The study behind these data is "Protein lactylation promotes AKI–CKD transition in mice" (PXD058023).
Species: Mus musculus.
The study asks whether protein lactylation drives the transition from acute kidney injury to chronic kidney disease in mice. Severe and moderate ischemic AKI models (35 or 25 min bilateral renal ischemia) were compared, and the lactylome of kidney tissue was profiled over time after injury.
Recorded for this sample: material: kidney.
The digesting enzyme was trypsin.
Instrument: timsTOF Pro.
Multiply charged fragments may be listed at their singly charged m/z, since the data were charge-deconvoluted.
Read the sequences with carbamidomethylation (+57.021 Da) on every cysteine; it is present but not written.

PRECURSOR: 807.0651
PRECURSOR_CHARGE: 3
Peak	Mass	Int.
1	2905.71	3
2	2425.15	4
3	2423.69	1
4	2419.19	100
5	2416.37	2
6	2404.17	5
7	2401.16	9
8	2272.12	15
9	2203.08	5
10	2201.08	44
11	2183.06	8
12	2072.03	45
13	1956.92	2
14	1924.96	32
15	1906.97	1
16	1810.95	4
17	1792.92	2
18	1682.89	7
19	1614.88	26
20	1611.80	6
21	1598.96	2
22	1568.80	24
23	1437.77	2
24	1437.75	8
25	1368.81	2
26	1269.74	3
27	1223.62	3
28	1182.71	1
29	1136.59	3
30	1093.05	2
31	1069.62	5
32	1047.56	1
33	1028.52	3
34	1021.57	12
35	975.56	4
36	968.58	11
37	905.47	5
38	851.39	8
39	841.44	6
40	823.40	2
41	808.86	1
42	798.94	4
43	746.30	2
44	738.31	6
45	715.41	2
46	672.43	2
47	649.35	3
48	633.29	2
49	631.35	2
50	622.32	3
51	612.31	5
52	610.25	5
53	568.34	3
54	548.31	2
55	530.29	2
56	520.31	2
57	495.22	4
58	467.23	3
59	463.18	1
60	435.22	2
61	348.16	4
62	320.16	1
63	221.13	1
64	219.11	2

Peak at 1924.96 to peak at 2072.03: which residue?
Observed difference: 147.07. Matching residue: phenylalanine (F). Residue mass: 147.07.

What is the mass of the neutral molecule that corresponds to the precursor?
Taking the proton mass 1.00728 off the m/z and then multiplying by 3 gives 2418.173 Da.

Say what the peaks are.
219.11 b2, 320.16 a3, 348.16 b3, 463.18 internal AEFD, 467.23 a4, 495.22 b4, 610.25 b5, 612.31 y11++, 633.29 b10-H2O++, 672.43 y6, 738.31 b6, 823.40 a7, 841.44 y14++, 851.39 b7, 905.47 y15++, 1021.57 y9, 1136.59 y10, 1223.62 y11, 1437.75 y12, 1568.80 y13, 1792.92 y15-NH3, 1906.97 y16-H2O, 1924.96 y16, 2072.03 y17, 2183.06 y18-H2O, 2201.08 y18, 2272.12 y19, 2419.19 p

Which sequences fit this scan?
  FAEFDQIMK(hib)SDPDHLAELVK, 0.90

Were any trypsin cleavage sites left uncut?
No.